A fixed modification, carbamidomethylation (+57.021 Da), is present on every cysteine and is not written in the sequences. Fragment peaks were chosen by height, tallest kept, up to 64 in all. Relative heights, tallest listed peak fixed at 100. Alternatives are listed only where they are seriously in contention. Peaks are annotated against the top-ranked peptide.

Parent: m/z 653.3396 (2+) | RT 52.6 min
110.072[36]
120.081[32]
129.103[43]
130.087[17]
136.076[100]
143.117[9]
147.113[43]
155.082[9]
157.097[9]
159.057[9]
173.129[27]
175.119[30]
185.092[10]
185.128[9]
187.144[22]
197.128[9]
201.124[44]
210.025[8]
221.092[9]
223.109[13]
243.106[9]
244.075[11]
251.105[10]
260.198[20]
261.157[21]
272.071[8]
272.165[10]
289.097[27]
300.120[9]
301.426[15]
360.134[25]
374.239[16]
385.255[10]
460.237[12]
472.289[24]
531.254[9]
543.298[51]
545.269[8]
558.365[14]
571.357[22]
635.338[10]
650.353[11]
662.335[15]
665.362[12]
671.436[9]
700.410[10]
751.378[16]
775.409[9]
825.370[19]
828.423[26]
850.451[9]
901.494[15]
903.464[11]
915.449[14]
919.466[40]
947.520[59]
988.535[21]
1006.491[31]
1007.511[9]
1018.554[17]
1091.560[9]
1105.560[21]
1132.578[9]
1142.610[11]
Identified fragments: 136.076 Imm-Y, 543.298 y10^2+, 147.113 y1, 129.103 y1-H2O, 988.535 y9, 261.157 y2, 130.087 y1-NH3, 374.239 y3, 901.494 y8, 558.365 y5, 1142.610 y11, 300.120 internal PSD, 221.092 b2
Best match: YGPSDDIALLNK - 99%
Modified residues: none | Elemental formula: C58H92N14O20 | Monoisotopic mass: 1304.6612 Da | Precursor error: +2.6 ppm | Explained intensity: 30% | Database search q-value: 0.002 | Protein's organism: Danio rerio | Observed mass: 1304.665 Da | Specificity: one end was not made by the enzyme | Order taken from the database: D5-I7, A8-L9

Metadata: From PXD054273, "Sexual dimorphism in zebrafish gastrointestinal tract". Biological source: Danio rerio. Label-free proteomics of the zebrafish gastrointestinal tract to identify proteins underlying sexual dimorphism in digestion, absorption and drug metabolism. The sample: material: gastrointestinal tract. Digest: trypsin. Peptides were fragmented with HCD and the spectra were recorded on Q Exactive HF.